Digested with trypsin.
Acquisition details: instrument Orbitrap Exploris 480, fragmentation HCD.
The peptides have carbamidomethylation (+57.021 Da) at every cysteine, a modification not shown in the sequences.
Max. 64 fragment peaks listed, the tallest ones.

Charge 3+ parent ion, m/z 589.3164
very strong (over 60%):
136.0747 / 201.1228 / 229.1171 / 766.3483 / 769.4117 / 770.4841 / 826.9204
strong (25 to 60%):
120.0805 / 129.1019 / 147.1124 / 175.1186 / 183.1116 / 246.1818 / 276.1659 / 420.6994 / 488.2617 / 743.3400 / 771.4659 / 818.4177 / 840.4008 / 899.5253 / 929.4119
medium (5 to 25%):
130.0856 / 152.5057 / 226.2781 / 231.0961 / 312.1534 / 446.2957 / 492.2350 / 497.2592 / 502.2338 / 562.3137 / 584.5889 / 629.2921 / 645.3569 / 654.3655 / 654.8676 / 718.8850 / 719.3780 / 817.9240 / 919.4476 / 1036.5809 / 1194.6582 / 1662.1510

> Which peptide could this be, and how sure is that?
IDTELASHEPQVSLVK
Conf.: very high

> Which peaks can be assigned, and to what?
770.4841 = y7 | 201.1228 = a2 | 826.9204 = y15^2 | 229.1171 = b2 | 769.4117 = y14^2 | 147.1124 = y1 | 129.1019 = y1-H2O | 818.4177 = y15-NH3^2 | 246.1818 = y2 | 899.5253 = y8 | 654.8676 = y12^2 13C | 130.0856 = y1-NH3 | 231.0961 = internal-TE | 562.3137 = y10^2 | 654.3655 = y12^2 | 817.9240 = y15-H2O^2 | 718.8850 = y13^2 | 1194.6582 = y11 | 446.2957 = y4 | 312.1534 = b3-H2O | 645.3569 = y12-H2O^2 | 1036.5809 = y9

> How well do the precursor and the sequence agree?
Taking 589.3159 as the calculated m/z, the error equals +0.9 ppm.

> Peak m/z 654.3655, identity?
Peak m/z 654.3655 -> y12^2: the last 12 residues (LASHEPQVSLVK), charge 2+.

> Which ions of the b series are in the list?
b2.

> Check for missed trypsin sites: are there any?
No.